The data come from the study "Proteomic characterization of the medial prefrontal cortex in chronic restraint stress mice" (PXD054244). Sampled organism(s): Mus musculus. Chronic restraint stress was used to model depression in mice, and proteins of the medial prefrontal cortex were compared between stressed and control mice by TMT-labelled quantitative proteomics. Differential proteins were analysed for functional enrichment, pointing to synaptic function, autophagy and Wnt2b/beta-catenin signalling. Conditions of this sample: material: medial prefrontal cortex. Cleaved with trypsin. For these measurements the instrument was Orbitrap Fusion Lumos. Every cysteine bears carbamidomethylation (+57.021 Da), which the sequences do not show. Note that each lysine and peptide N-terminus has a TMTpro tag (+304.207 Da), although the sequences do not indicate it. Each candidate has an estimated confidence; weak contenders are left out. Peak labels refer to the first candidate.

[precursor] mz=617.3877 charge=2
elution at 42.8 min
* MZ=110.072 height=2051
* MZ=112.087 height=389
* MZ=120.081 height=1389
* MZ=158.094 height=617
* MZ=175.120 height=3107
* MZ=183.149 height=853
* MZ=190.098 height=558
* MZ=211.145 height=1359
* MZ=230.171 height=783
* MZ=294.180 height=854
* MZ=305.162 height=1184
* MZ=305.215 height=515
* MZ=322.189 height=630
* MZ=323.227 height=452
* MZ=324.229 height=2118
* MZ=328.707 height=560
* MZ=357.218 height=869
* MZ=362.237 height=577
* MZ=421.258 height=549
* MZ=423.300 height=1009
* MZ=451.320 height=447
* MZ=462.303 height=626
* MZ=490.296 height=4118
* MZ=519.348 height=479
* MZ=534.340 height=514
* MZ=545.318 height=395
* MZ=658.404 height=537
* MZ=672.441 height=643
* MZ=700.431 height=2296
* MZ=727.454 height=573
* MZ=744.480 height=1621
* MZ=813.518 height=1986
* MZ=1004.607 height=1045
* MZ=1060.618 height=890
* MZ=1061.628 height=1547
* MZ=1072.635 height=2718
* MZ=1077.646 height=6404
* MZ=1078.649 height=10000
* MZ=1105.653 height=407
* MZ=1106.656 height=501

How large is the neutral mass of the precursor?
1232.761 Da, calculated as (m/z − 1.00728) × 2.

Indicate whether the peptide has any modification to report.
No, nothing to report.

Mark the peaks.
{"175.120": "y1 +R", "322.189": "y2 +F", "421.258": "y3 +V", "534.340": "y4 +L", "744.480": "y6 +PL", "362.237": "b1 +G", "490.296": "b2 +Q", "700.431": "b4 +PL", "813.518": "b5 +L", "158.094": "y1-NH3", "305.162": "y2-NH3", "727.454": "y6-NH3", "462.303": "a2", "672.441": "a4", "324.229": "int PLL", "423.300": "int PLLV", "112.087": "imm(R-NH3)", "120.081": "imm(F)", "305.215": "cleaved tag"}

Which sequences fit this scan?
GQPLLVFR
Conf.: 99%
Not ruled out: nothing close